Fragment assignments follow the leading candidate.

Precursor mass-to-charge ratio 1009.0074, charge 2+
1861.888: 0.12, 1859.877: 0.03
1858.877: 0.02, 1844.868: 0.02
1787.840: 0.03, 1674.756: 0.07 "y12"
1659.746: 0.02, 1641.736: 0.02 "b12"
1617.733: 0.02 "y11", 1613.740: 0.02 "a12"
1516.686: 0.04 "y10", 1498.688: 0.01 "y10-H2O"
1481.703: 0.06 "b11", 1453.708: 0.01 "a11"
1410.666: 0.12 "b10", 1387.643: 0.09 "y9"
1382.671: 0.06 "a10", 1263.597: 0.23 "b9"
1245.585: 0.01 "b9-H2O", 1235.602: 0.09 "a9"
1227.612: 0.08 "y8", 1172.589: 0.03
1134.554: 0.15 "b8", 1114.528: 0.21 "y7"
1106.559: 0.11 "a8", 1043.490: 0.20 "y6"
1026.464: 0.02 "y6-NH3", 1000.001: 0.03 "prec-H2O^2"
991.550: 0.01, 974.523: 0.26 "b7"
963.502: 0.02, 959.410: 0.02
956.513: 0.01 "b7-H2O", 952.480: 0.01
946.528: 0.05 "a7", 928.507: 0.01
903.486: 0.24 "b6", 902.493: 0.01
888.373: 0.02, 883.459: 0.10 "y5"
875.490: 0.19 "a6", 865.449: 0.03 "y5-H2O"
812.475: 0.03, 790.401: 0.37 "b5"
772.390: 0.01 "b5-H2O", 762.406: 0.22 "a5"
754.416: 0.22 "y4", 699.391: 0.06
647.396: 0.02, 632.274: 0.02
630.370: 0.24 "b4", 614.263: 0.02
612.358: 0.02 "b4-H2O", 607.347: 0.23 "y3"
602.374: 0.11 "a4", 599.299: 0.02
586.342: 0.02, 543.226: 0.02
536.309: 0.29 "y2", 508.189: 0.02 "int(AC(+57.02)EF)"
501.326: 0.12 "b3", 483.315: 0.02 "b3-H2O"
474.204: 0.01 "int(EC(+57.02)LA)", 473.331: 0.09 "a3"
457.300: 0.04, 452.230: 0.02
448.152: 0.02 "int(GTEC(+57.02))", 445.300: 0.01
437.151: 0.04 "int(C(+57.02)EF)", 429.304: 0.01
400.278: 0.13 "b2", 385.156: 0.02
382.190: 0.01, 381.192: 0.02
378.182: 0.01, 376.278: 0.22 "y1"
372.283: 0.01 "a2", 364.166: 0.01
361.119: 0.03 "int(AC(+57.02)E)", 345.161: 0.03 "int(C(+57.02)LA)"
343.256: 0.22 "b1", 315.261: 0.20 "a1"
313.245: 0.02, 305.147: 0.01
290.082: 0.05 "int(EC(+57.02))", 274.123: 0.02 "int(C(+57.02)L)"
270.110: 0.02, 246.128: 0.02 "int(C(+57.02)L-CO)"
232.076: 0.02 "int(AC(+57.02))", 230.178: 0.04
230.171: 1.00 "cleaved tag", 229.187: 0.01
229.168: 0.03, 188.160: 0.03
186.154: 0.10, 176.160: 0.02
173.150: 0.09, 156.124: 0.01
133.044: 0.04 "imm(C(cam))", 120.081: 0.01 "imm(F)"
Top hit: (+229.16)-LGTEC(+57.02)LAC(+57.02)EFAC(+57.02)K(+229.16) (firm)
Mods: a TMT 6/10/11-plex tag on the N-terminus, carbamidomethylation on C5, carbamidomethylation on C8, carbamidomethylation on C12 and a TMT 6/10/11-plex tag on K13
Formula: C80[13C]8H143N19[15N]2O26S3
Precursor mass error: +5.9 ppm
Intensity explained: 85%
Backbone bonds with an ion: 12 of 12
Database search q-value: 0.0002
Source protein: 4Fe-4S ferredoxin-type domain-containing protein (Dhaf_3088, B8G050)
Position in protein: 59-71
Order not fixed by the main ion series: none

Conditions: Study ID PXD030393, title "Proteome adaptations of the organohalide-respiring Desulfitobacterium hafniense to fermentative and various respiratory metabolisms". The sample was prepared from Desulfitobacterium hafniense DCB-2. Experimental condition: strain: DCB-2; material: cells; extract: OFF-Gel peptide fraction; fraction: 02. Peptides were generated by digestion with trypsin. These are HCD spectra acquired on Orbitrap Fusion Lumos.